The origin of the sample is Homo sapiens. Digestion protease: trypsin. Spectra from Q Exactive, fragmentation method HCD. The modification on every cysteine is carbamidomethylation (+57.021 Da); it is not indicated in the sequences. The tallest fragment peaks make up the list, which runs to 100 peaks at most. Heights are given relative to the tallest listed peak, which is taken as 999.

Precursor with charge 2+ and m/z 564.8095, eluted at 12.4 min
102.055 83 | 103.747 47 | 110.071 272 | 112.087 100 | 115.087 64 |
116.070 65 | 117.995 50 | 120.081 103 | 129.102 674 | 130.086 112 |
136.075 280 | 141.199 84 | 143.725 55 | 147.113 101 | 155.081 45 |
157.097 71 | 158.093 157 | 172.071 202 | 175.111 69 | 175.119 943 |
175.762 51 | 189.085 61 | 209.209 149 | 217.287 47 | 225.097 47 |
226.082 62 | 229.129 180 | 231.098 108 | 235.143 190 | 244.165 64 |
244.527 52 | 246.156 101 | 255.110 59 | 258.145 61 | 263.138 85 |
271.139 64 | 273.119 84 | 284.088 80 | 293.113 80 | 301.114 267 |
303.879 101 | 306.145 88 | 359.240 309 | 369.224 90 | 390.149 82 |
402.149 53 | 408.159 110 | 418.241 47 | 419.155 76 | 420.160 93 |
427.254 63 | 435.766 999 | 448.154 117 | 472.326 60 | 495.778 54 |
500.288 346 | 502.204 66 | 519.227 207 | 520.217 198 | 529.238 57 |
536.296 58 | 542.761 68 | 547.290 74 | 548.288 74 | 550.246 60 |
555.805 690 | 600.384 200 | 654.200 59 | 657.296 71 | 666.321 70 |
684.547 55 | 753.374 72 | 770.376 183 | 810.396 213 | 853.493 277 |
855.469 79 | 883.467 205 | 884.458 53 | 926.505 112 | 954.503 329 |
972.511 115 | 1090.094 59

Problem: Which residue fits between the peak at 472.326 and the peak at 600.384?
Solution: That is a gap of 128.058, so it matches glutamine (Q) (residue mass 128.059).

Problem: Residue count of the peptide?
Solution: Number of residues: 9.

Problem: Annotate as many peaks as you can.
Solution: y7^2 435.77, y1 175.12, precursor-H2O^2 555.81, y8^2 500.29, b8 954.50, y3 359.24, y7-NH3 853.49, b7 883.47, y5 600.38, b6 770.38, y2-NH3 229.13, y1-NH3 158.09, a8 926.51, a2 231.10, y2 246.16, imm(R-NH3) 112.09, a1 102.06, a7 855.47, b5 657.30, y7-NH3^2 427.25, y4 472.33, b4 529.24

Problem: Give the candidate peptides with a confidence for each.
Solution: EENRQILAR, 99%

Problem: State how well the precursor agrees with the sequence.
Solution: Theoretical m/z = 564.8096, thus error = -0.2 ppm.

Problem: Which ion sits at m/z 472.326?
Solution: The peak at m/z 472.326 is assigned to y4, which represents the last 4 residues (ILAR), charge 1+.

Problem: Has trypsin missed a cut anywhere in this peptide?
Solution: Missed sites: 1, after R4.